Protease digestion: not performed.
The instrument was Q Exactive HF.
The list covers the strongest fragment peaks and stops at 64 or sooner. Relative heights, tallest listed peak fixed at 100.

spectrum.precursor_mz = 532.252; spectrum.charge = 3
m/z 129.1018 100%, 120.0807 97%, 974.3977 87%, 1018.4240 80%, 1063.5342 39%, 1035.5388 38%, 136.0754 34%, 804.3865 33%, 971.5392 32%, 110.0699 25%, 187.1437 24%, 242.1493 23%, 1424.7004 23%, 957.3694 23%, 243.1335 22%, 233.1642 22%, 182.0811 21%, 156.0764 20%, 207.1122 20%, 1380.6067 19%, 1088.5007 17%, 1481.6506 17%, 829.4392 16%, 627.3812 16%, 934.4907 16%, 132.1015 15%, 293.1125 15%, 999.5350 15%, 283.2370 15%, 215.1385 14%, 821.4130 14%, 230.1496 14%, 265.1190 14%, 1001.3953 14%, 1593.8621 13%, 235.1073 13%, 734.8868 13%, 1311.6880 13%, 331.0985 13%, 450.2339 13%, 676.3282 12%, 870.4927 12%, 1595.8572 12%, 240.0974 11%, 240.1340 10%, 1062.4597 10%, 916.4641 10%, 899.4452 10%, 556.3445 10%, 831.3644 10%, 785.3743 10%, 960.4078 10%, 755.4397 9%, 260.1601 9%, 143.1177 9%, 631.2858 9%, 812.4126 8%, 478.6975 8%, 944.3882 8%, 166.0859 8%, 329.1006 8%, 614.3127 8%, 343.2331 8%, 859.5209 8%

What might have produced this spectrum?
LTYEKEAELM[+15.9949]QSH (confident)

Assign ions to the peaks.
immonium H at 110.0699, immonium Y at 136.0754, y1 at 156.0764, a2 at 187.1437, b2 at 215.1385, y5 at 631.2858, y7 at 831.3644, y8 at 960.4078, y9 at 1088.5007, y11 at 1380.6067, y12 at 1481.6506

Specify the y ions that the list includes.
y1, y5, y7, y8, y9, y11 and y12.

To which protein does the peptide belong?
Zinc finger protein Helios (IKZF2, Q9UKS7, Homo sapiens), residues 303 to 315.

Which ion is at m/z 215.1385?
The peak at m/z 215.1385 is assigned to b2, which represents the first 2 residues (LT), charge 1+.